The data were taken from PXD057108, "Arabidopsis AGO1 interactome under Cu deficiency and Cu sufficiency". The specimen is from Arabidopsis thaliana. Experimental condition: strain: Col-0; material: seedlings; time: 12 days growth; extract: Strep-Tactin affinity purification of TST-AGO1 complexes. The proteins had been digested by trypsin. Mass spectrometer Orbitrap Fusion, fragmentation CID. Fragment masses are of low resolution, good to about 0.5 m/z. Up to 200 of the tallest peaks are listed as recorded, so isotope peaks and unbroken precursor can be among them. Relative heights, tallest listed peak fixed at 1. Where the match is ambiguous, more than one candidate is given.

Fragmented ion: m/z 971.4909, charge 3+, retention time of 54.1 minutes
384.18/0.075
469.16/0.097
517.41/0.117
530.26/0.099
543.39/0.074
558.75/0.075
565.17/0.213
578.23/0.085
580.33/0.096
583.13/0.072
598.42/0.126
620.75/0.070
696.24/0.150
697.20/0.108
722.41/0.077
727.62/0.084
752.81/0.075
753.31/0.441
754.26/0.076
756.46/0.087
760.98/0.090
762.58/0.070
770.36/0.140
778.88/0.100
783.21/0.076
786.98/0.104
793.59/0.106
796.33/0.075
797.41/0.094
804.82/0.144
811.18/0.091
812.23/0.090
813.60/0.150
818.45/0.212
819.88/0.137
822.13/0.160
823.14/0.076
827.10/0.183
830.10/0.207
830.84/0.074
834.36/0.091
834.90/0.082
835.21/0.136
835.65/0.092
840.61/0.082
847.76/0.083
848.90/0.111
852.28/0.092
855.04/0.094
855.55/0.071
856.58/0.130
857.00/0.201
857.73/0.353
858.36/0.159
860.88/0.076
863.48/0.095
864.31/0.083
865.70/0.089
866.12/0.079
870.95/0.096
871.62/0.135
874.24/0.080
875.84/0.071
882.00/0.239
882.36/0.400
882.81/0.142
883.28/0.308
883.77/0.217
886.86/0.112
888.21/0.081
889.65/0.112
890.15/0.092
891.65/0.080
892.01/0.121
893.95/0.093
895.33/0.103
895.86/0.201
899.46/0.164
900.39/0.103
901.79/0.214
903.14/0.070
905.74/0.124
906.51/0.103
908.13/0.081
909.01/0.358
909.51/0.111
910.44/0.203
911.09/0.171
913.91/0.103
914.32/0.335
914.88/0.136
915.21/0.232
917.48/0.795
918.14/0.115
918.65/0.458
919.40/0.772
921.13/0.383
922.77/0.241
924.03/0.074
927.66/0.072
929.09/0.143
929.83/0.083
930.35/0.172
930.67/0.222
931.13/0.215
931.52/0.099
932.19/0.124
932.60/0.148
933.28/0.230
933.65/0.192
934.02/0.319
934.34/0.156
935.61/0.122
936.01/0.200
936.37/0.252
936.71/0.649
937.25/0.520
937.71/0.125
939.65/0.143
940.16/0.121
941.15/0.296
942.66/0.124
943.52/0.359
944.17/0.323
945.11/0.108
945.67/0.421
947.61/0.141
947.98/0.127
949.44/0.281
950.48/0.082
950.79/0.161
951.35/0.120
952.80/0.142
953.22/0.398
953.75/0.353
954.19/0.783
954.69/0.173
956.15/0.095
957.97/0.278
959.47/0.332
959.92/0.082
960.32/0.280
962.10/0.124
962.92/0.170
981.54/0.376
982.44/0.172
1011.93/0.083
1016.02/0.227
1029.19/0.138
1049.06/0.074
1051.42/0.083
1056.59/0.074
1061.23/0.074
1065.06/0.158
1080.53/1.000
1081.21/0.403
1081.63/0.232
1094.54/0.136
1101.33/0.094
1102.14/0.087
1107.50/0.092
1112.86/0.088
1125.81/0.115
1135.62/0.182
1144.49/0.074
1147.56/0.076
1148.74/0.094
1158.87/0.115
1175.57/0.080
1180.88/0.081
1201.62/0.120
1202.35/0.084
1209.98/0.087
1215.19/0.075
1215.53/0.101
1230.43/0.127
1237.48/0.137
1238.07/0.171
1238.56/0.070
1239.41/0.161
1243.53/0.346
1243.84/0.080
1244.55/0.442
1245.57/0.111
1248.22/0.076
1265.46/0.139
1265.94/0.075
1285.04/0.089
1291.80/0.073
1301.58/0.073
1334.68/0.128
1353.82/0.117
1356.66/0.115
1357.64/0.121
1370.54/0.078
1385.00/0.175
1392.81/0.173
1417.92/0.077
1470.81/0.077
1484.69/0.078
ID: KGVVTLEEGKSAENNLYVVEGMQFDR
Confidence: 99%
Modified residues: none; Molecular formula: C126H202N34O43S; Theoretical neutral mass: 2911.4386 Da; Explained intensity: 17%; Cleavages seen: 15 of 25; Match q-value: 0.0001; Observed mass: 2911.451 Da; Residues the ladder does not order: G2-V4, T5-L6, G9-K10, S11-A12, E13-N14, Q23-R26
Ions assigned:
b4 384.18
y4 565.17
b6-H2O 580.33
b6 598.42
y5 696.24
y6 753.31
y6 iso1 754.26
b15^2+ 778.88
b16^2+ 835.65
y14^2+ 857.73
y7 882.36
y16^2+ 936.71
y8 981.54
y8 iso1 982.44
b19^2+ 1016.02
y18^2+ 1029.19
y9 1080.53
y10 1243.53
y11 1356.66
y11 iso1 1357.64
y25^2+ 1392.81
y12 1470.81